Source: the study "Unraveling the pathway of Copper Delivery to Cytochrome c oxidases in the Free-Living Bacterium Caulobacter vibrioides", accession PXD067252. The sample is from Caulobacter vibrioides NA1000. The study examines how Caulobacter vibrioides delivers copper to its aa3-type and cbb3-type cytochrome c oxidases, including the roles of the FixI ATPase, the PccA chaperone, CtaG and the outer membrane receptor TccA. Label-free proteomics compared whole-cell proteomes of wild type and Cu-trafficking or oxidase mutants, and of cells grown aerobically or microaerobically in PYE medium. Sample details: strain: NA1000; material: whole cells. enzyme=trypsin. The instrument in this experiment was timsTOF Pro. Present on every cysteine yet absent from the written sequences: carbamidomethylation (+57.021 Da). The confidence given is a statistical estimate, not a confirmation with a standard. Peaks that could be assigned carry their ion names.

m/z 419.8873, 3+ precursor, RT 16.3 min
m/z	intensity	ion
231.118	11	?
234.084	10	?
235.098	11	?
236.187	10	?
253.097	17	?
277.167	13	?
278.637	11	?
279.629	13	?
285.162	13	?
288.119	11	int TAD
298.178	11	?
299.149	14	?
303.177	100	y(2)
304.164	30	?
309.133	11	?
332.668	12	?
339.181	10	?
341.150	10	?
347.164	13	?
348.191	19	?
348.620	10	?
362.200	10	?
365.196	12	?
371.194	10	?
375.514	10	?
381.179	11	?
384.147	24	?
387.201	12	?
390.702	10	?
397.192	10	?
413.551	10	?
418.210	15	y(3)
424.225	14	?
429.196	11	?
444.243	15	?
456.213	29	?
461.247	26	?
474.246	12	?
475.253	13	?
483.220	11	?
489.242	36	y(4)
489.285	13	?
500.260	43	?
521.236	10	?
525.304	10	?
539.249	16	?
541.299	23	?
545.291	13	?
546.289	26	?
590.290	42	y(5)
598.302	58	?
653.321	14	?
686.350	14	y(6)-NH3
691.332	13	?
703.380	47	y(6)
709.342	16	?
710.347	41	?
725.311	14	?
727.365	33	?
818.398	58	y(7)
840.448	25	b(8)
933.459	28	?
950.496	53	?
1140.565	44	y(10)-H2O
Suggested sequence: VPDKDLTADQR
Probability: 99%
Mods: none
Chemical formula: C52H88N16O20
Mass error: +3.2 ppm
Matched intensity: 30%
Bond coverage: 6 of 10
From protein: DUF885 domain-containing protein (CCNA_03382, A0A0H3CCY9)
Protein positions: 90-100
Taxon: Caulobacter vibrioides
Neutral mass: 1256.640 Da